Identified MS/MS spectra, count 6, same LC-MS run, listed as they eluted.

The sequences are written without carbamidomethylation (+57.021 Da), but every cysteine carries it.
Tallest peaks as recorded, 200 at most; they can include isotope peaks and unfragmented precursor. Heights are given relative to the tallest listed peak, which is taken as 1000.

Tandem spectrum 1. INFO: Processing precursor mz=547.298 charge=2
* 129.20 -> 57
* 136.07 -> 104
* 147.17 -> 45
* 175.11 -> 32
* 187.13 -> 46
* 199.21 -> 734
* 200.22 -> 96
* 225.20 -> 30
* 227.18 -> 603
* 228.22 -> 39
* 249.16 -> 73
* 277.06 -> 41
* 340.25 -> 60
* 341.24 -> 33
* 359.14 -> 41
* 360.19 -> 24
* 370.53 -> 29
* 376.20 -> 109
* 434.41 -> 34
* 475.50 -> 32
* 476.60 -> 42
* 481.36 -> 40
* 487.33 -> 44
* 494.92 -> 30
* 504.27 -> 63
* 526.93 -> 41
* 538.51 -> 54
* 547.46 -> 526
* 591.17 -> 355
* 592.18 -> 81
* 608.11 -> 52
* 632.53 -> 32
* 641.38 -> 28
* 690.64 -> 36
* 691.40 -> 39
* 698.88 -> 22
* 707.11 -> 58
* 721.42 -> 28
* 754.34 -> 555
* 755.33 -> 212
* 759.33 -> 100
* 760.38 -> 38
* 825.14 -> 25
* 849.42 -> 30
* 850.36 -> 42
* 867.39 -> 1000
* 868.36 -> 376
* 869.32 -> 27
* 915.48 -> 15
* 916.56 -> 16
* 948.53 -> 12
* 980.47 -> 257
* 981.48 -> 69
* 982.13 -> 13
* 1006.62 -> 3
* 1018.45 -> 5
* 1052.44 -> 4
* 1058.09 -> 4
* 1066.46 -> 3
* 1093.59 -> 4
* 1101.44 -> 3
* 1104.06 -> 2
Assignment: ILLYSQNDK, 0.99
Peak annotations:
147.17 y1
376.20 y3
504.27 y4
591.17 y5
754.34 y6
867.39 y7
434.41 y7++
980.47 y8
227.18 b2
340.25 b3
129.20 y1-H2O
359.14 y3-NH3
849.42 y7-H2O
850.36 y7-NH3
199.21 a2
136.07 Imm-Y
592.18 y5 13C
755.33 y6 13C
868.36 y7 13C
981.48 y8 13C

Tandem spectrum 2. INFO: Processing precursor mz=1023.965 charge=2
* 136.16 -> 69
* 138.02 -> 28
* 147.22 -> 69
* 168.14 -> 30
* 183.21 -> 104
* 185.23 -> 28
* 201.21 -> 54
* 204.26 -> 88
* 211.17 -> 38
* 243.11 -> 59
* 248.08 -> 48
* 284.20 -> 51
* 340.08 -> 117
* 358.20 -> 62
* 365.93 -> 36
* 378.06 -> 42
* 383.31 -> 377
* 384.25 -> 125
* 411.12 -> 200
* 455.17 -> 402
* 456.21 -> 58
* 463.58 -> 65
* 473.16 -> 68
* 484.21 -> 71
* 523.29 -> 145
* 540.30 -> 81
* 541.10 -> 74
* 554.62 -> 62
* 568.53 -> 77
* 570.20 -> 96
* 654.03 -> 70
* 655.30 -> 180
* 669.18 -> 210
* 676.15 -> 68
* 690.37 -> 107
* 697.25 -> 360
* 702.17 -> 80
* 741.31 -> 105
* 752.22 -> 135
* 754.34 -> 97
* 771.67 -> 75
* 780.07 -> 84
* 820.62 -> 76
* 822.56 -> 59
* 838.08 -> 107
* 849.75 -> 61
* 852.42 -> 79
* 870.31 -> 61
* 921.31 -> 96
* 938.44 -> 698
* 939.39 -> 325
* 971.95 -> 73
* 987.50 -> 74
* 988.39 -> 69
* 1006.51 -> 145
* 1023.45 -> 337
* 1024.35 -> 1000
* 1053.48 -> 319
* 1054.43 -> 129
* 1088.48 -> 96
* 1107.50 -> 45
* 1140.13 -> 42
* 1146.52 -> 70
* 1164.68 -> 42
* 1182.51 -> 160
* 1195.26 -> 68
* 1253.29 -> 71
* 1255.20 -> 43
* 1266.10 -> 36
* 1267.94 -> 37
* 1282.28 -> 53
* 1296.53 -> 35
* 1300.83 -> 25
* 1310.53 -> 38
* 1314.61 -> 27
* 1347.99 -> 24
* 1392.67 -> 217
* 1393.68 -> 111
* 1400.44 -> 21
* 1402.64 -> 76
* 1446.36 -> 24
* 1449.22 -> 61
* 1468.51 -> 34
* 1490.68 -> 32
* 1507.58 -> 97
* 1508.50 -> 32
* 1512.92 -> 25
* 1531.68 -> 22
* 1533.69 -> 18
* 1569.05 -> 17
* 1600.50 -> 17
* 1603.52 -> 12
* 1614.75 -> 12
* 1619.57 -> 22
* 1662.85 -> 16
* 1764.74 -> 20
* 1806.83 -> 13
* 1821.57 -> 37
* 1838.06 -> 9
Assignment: (pyro)-QADIEDPLEDPATGDNVHK, 0.98
Peak annotations:
147.22 y1
284.20 y2
383.31 y3
669.18 y6
938.44 y9
1053.48 y10
1182.51 y11
1392.67 y13
697.25 y13++
1507.58 y14
754.34 y14++
183.21 b2
411.12 b4
540.30 b5
655.30 b6
752.22 b7
1164.68 y11-H2O
1490.68 y14-NH3
1619.57 y15-NH3
523.29 b5-NH3
1533.69 b15-NH3
384.25 y3 13C
939.39 y9 13C
1054.43 y10 13C
1393.68 y13 13C
1508.50 y14 13C

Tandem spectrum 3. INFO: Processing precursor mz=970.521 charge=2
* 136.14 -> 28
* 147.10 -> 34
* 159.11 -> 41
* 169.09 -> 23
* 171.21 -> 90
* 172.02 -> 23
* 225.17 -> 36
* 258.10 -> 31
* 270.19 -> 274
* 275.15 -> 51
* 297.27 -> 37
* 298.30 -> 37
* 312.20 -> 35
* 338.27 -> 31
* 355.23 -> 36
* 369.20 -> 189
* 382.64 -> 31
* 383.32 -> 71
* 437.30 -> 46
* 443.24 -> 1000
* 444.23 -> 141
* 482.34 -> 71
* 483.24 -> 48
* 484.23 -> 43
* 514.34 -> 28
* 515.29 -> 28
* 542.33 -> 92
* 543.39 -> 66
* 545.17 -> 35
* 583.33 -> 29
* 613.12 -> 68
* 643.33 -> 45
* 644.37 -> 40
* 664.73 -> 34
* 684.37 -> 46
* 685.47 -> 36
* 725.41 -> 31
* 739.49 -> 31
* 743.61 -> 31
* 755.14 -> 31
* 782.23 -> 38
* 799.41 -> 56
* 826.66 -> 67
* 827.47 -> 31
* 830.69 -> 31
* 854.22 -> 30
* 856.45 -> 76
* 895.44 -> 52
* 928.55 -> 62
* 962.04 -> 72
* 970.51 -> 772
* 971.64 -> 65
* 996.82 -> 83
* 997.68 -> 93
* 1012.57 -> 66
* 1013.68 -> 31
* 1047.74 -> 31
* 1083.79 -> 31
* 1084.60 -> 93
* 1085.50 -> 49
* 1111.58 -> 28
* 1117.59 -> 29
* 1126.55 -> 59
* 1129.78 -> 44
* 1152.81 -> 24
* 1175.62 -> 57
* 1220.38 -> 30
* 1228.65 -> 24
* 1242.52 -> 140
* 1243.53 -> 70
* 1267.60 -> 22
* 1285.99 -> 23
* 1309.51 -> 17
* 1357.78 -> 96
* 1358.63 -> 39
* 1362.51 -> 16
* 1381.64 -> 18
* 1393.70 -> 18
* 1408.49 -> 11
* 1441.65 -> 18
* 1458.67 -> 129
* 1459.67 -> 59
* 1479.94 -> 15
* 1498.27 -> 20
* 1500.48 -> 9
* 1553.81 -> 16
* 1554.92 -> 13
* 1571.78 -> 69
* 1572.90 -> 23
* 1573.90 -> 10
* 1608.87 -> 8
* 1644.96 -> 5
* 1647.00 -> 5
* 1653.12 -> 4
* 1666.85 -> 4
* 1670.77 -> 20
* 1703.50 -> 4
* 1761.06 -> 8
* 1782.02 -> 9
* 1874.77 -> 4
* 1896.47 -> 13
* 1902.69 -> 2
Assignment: AVVVLTDGTGVEDAAVPAQK, 0.99
Peak annotations:
147.10 y1
275.15 y2
443.24 y4
542.33 y5
684.37 y7
799.41 y8
928.55 y9
514.34 y10++
1084.60 y11
1242.52 y13
1357.78 y14
1458.67 y15
1571.78 y16
1670.77 y17
171.21 b2
270.19 b3
369.20 b4
482.34 b5
583.33 b6
856.45 b9
1012.57 b11
258.10 y2-NH3
1553.81 y16-H2O
895.44 b10-H2O
1228.65 a13
444.23 y4 13C
1013.68 b11 13C
1085.50 y11 13C
1243.53 y13 13C
1358.63 y14 13C
1459.67 y15 13C
1554.92 y16-H2O 13C
1572.90 y16 13C

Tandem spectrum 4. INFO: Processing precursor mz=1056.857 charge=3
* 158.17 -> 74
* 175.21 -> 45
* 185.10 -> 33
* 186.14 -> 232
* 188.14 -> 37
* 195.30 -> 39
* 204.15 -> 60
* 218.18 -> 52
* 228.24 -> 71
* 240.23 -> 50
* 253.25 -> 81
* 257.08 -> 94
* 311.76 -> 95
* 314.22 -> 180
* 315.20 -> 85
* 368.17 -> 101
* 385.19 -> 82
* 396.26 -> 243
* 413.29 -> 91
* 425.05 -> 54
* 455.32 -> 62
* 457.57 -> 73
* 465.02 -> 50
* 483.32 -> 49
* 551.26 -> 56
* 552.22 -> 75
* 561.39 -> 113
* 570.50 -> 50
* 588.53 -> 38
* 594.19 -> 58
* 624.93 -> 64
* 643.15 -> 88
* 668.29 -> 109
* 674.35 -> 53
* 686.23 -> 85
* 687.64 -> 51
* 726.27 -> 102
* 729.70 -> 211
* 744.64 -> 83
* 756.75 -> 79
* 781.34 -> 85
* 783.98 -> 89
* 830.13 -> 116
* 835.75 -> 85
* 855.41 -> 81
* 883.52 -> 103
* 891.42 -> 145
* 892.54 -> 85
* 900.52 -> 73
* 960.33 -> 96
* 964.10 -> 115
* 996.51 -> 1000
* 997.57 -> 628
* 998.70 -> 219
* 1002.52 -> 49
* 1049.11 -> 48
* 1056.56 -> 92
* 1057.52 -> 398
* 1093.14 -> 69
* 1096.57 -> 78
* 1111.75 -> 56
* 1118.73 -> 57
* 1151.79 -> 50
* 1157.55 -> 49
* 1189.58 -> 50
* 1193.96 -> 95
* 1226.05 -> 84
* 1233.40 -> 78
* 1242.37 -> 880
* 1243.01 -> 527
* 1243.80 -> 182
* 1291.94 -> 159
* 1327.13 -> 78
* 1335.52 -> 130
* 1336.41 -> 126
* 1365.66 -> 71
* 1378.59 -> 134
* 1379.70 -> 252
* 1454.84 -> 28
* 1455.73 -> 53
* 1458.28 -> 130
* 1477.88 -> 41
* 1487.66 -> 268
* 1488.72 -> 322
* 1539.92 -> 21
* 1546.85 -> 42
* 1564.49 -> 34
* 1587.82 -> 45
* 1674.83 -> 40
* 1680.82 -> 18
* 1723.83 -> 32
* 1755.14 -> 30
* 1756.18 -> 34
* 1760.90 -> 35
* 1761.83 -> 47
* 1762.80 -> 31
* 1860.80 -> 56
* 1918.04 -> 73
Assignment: NAAGVSSVPSDSTGAITAKDEVDPPQIDLDAK, 0.99
Peak annotations:
218.18 y2
561.39 y5
674.35 y6
996.51 y9
1111.75 y10
1454.84 y13
1049.11 y20++
1193.96 y23++
1242.37 y24++
1291.94 y25++
1335.52 y26++
1378.59 y27++
186.14 b2
257.08 b3
314.22 b4
413.29 b5
686.23 b8
240.23 b3-NH3
396.26 b5-NH3
483.32 b6-NH3
668.29 b8-H2O
158.17 a2
385.19 a5
997.57 y9 13C

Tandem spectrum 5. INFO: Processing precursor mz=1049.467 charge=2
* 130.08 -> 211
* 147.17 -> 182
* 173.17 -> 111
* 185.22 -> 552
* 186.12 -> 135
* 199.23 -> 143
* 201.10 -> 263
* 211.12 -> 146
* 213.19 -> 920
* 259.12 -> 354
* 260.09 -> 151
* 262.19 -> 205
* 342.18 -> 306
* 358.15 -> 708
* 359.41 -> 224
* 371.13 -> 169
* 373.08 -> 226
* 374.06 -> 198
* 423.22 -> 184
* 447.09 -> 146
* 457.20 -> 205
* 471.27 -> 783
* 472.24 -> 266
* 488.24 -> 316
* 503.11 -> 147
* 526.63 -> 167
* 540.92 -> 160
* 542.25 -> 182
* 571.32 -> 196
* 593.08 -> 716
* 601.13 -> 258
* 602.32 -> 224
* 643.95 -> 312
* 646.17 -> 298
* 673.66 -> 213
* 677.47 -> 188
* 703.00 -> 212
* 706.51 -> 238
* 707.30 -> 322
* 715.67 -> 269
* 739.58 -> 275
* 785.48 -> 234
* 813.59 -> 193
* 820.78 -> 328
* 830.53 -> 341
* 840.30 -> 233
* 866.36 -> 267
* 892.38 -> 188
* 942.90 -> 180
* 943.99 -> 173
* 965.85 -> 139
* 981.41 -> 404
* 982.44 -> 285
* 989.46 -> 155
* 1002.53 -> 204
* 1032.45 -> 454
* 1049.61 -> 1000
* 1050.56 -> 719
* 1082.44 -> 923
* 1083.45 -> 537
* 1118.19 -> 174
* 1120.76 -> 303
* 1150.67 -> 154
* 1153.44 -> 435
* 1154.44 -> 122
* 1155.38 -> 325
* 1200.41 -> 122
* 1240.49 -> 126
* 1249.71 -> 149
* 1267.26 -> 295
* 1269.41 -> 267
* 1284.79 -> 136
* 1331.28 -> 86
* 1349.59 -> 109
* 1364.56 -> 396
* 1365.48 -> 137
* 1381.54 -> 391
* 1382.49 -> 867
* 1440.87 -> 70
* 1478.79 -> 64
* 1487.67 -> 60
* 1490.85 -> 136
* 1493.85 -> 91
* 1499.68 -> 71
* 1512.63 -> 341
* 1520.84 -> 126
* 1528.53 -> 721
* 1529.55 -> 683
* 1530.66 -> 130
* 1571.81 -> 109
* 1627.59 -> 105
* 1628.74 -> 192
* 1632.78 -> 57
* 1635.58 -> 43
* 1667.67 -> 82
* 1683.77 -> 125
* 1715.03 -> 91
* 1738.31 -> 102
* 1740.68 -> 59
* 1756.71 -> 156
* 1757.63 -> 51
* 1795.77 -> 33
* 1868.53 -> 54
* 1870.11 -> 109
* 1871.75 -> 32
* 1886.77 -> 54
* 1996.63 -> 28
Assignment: LVEEVFNNATDCLSDEDK, 0.99
Peak annotations:
147.17 y1
262.19 y2
593.08 y5
866.36 y7
981.41 y8
1082.44 y9
1153.44 y10
1381.54 y12
1528.53 y13
1627.59 y14
1756.71 y15
213.19 b2
342.18 b3
471.27 b4
130.08 y1-NH3
373.08 y3-H2O
488.24 y4-H2O
1487.67 b13-H2O
185.22 a2
472.24 b4 13C
982.44 y8 13C
1083.45 y9 13C
1154.44 y10 13C
1529.55 y13 13C
1757.63 y15 13C

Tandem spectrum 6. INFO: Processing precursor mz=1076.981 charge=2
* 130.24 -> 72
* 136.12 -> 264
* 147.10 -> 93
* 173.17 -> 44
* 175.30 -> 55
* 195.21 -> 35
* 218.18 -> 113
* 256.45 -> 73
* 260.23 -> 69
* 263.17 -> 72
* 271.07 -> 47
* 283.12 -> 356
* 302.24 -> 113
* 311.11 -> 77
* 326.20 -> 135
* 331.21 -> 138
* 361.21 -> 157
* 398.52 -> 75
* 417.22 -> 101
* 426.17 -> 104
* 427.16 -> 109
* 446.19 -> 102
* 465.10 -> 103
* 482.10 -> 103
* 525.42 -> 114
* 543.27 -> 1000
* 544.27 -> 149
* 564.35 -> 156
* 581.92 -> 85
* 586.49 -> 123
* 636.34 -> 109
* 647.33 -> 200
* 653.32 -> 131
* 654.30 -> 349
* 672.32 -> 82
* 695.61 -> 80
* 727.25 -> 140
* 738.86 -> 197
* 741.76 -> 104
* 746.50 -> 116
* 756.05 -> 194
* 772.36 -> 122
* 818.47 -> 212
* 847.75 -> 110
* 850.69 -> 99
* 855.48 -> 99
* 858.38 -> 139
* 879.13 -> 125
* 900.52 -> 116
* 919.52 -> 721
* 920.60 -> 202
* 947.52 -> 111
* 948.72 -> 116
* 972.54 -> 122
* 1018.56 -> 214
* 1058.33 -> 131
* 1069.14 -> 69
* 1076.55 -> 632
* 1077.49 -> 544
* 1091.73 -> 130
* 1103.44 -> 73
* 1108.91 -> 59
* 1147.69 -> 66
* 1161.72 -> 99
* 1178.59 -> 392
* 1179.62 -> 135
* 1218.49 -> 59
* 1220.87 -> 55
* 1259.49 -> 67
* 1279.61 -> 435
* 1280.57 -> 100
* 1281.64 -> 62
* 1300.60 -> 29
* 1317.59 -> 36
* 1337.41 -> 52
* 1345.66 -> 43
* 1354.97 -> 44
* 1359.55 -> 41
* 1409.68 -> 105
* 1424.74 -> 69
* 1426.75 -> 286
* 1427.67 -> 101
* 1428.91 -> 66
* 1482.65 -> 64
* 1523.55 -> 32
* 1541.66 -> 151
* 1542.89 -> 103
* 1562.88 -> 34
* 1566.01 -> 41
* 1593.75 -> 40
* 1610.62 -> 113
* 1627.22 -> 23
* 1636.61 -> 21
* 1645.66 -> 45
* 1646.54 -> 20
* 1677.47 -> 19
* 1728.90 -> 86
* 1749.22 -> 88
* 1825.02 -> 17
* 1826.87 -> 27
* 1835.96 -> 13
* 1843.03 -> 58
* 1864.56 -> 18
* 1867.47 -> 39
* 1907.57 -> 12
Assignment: YFDGEDFTCVTFQPDLAK, 0.99
Peak annotations:
147.10 y1
218.18 y2
331.21 y3
446.19 y4
543.27 y5
818.47 y7
919.52 y8
1018.56 y9
1178.59 y10
1279.61 y11
1426.75 y12
1541.66 y13
311.11 b2
426.17 b3
727.25 b6
1482.65 b12
1610.62 b13
653.32 y6-H2O
654.30 y6-NH3
1409.68 y12-NH3
855.48 y15-H2O++
465.10 b4-H2O
1317.59 b11-H2O
1593.75 b13-NH3
283.12 a2
544.27 y5 13C
920.60 y8 13C
1179.62 y10 13C
1280.57 y11 13C
1427.67 y12 13C

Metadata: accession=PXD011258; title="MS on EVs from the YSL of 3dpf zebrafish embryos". The sample was taken from Danio rerio. Conditions of this sample: material: extracellular vesicles. Protease: trypsin. Data were collected with HCD fragmentation on LTQ Orbitrap. Fragment tolerance: 0.5 m/z.